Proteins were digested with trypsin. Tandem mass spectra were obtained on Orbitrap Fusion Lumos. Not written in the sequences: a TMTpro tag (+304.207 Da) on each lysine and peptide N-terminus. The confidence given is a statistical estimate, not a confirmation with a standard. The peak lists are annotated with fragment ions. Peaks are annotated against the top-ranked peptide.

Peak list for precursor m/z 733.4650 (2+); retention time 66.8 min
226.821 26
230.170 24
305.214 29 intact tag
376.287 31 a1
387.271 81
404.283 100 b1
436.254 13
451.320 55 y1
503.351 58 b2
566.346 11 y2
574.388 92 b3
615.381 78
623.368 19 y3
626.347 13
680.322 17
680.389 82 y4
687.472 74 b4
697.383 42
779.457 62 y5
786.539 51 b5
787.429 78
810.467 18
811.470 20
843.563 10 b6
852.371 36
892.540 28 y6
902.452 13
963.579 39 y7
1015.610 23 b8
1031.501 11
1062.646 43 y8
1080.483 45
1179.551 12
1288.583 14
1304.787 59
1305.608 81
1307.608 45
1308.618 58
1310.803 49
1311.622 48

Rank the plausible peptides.
  VVAIVGGDK, 99%
Another precursor seems to contribute: MEDGDLDVLR [z=2] - 387.271 -> y3, 615.381 -> y5, 680.322 -> b3, 787.429 -> y7, 852.371 -> b5, 902.452 -> y8, 1031.501 -> y9, 1080.483 -> b7, 1179.551 -> b8